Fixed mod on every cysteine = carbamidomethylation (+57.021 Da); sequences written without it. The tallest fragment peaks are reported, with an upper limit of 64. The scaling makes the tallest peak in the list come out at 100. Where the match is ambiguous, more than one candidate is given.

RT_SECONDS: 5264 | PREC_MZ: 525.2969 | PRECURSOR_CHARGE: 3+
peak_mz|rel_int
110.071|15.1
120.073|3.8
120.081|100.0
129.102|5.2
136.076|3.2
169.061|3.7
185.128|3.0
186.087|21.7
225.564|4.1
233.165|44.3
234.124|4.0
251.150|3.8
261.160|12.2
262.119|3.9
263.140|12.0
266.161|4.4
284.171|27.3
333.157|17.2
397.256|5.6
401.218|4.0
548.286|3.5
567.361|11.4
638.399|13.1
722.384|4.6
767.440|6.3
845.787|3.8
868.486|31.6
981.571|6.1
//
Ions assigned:
284.171  y2+ +HK
397.256  y3+ +L
567.361  y5+ +GI
638.399  y6+ +A
767.440  y7+ +E
868.486  y8+ +T
981.571  y9+ +I
261.160  b2+ +FL
129.102  y1-H2O+
266.161  y2-H2O+
233.165  a2+
185.128  int(LA)
186.087  int(AN)
234.124  int(NF-CO)
251.150  int(LH)
262.119  int(NF)
333.157  int(ANF)
110.071  Imm-H
120.081  Imm-F
Top hit: FLANFITEAGILHK
Estimated probability: 99%
PTMs: none
Formula: C75H116N18O19
Theoretical neutral mass: 1572.8664 Da
Bonds covered: 8 of 13
Source protein: Small ribosomal subunit protein bS18c (LOC101260982, A0A3Q7IM97)
Location: 185-198
Species: Solanum lycopersicum
Observed mass: 1572.869 Da
Order taken from the database: F1-L2, A3-F5, G10-I11, H13-K14

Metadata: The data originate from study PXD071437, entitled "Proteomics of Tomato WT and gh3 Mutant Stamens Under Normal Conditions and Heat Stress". Taxonomy: Solanum lycopersicum. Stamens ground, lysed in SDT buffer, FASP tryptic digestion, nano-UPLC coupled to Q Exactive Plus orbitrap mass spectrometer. The sample: strain: Micro-Tom; material: stamens from 10 mm floral buds. Enzyme used for proteolysis: trypsin.